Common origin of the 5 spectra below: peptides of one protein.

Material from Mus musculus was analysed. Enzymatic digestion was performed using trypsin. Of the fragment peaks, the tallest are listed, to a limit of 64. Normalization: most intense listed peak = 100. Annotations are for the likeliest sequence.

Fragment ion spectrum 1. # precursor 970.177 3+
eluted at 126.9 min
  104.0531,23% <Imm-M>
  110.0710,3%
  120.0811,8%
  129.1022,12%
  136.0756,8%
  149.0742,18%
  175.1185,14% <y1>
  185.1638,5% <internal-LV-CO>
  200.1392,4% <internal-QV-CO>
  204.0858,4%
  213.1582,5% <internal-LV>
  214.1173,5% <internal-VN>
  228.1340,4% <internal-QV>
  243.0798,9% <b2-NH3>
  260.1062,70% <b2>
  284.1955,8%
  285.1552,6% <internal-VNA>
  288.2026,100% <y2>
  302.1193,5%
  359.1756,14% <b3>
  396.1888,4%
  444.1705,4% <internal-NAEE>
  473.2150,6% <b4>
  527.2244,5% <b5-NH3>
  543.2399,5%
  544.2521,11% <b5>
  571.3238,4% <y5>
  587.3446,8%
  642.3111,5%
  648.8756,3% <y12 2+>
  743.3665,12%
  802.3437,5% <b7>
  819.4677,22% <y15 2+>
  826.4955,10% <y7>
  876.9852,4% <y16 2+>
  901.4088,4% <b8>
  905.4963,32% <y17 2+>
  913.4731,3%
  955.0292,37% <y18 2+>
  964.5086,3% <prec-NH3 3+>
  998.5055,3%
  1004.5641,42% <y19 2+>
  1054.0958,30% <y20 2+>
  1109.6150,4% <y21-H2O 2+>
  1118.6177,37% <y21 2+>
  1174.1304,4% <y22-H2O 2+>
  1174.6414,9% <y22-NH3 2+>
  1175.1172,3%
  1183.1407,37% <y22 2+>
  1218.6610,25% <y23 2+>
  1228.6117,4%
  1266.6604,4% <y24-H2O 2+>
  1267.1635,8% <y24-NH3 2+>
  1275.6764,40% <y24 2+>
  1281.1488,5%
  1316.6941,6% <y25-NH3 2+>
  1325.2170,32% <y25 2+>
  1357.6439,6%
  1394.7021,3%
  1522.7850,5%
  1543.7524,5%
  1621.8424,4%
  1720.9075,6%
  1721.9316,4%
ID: MQVNAEEVVVGDLVEIKGGDRVPADLR
Estimated probability: 99%

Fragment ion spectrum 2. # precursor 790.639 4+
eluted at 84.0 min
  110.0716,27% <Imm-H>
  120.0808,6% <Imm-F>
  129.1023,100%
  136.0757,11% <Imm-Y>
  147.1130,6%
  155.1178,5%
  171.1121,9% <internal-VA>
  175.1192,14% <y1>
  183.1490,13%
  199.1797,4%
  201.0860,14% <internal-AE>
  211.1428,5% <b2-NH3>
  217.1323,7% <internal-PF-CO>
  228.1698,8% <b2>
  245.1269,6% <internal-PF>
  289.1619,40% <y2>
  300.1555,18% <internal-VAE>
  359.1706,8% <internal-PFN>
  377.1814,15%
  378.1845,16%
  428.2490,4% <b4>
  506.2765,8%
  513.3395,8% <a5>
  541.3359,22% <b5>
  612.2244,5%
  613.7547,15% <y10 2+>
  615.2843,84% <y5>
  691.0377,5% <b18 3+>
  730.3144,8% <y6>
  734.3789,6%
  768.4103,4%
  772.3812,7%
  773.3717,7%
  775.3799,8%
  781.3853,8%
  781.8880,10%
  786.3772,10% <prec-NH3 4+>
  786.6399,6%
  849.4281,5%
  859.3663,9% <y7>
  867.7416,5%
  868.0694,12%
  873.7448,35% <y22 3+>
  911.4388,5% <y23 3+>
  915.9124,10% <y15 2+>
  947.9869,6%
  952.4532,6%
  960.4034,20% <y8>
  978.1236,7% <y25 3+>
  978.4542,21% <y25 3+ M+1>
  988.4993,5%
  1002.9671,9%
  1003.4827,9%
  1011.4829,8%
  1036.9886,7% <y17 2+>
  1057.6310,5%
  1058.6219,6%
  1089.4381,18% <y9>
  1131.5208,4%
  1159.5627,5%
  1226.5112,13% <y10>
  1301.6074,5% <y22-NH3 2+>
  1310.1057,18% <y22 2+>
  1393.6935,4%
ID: KVAEIPFNSTNKYQLSIHETEDPNDNR
Estimated probability: 99%

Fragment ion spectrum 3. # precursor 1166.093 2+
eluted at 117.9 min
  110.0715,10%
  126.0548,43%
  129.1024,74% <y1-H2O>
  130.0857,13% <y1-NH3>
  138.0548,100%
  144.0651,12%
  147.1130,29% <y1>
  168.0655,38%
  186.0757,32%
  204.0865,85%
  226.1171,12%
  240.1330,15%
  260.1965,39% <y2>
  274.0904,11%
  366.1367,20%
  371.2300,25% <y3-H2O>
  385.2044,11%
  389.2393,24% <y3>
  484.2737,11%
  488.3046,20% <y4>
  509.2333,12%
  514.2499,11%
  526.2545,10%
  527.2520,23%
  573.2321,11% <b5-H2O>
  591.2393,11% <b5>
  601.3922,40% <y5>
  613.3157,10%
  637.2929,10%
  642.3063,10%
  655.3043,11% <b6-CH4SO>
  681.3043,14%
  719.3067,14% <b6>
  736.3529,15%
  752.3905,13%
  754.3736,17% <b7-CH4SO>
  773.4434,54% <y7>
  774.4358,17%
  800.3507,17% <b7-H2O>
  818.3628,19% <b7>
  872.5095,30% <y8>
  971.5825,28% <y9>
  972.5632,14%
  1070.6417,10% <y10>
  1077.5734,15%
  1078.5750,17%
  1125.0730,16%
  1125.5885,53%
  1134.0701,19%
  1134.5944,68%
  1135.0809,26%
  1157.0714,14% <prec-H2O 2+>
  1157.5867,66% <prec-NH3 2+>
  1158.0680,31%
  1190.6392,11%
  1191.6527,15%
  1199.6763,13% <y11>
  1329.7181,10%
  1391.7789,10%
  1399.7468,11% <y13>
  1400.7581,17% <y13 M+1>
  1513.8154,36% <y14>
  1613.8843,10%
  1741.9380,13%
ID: EGEKM[Oxidation]QVNAEEVVVGDLVEIK
Estimated probability: 99%

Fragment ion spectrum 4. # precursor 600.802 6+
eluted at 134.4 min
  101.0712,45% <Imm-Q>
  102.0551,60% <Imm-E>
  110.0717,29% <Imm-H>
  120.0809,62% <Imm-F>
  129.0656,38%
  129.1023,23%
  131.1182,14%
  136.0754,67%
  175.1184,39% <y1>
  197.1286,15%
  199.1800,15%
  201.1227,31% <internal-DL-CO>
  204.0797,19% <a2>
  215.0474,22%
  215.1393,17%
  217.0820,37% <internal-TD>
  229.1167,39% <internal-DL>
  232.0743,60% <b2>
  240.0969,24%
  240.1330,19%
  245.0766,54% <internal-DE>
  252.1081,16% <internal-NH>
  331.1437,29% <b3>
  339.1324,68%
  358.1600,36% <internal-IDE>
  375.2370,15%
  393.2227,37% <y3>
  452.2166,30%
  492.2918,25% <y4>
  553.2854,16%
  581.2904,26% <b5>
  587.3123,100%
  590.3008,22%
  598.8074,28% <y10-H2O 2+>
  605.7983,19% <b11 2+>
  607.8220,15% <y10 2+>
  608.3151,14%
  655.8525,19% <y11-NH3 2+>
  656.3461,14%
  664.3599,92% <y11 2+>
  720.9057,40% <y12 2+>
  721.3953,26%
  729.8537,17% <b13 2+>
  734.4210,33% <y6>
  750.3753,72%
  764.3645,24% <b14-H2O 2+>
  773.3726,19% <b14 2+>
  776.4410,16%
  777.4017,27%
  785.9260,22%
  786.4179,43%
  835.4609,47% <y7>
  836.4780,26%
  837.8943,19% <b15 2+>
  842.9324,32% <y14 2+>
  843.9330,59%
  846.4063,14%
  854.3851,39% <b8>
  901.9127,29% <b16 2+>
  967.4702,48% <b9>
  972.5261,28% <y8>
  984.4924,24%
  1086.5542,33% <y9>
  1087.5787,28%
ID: AC[Carbamidomethyl]VIHGTDLKDFTSEQIDEILQNHTEIVFAR
Estimated probability: 99%

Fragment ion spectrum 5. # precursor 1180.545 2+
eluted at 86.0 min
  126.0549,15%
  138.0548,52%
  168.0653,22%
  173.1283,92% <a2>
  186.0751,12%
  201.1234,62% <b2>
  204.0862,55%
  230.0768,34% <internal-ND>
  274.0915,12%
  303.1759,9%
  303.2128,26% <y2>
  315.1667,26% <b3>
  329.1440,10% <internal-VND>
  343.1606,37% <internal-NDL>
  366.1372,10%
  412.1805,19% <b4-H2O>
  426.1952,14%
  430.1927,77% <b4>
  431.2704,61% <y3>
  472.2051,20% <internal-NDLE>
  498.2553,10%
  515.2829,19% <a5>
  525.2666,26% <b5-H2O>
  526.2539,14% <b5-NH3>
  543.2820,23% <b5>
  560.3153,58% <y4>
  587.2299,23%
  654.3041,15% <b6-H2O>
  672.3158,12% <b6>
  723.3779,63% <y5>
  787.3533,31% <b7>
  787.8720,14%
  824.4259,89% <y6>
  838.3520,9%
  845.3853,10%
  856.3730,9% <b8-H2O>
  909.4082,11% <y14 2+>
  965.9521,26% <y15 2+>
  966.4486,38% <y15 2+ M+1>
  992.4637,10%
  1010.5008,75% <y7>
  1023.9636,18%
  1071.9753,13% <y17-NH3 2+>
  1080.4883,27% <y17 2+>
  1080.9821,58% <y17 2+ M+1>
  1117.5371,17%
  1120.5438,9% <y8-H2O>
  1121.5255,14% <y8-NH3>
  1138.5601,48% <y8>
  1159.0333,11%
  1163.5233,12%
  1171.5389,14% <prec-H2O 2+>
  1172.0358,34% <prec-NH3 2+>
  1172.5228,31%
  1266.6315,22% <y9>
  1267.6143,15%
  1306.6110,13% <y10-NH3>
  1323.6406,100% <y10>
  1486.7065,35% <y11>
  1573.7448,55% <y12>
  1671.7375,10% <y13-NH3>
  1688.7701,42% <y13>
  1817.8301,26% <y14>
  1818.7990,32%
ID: TVNDLEDSYGQQWTYEQRK
Estimated probability: 99%

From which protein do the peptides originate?
Sodium/potassium-transporting ATPase subunit alpha-3 (Atp1a3, Q6PIC6).

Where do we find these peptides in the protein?
EGEKMQVNAEEVVVGDLVEIK (164-184), MQVNAEEVVVGDLVEIKGGDRVPADLR (168-194), KVAEIPFNSTNKYQLSIHETEDPNDNR (466-492), ACVIHGTDLKDFTSEQIDEILQNHTEIVFAR (652-682), TVNDLEDSYGQQWTYEQRK (884-902).

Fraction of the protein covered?
A total of 108 of 1013 residues (11%).